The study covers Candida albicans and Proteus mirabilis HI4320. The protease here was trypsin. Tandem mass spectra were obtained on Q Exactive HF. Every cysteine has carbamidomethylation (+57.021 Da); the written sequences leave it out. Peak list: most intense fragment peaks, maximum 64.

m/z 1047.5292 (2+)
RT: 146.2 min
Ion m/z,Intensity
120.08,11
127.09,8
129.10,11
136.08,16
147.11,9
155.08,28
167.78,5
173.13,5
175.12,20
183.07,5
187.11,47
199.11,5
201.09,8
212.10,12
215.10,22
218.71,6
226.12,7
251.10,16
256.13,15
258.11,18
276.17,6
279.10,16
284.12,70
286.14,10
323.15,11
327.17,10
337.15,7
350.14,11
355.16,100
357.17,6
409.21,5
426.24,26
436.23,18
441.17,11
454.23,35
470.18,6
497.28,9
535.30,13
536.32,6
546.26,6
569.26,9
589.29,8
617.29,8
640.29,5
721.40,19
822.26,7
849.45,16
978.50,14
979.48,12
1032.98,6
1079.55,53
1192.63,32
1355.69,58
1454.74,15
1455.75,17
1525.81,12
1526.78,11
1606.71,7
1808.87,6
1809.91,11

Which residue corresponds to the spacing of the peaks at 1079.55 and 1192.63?
For a gap of 113.08, the match is leucine or isoleucine (L/I), with residue mass 113.08.

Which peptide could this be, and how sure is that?
DVAPGEAVYITEQGQLFTR
Confidence in the match: 0.99
Other candidates: none

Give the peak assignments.
imm(F) (120.08) | imm(Y) (136.08) | y1+ (175.12) | a2+ (187.11) | b2+ (215.10) | APG internal (226.12) | GEA internal (258.11) | y2+ (276.17) | PGE internal (284.12) | b3+ (286.14) | APGE internal (355.16) | PGEAV internal (454.23) | y4+ (536.32) | b6+ (569.26) | b7+ (640.29) | y6+ (721.40) | y7+ (849.45) | y8+ (978.50) | y9+ (1079.55) | y10+ (1192.63) | y11+ (1355.69) | y12+ (1454.74) | y12+ iso1 (1455.75) | y13+ (1525.81)

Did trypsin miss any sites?
No missed cleavages.

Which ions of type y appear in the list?
y1, y2, y4, y6, y7, y8, y9, y10, y11, y12 and y13.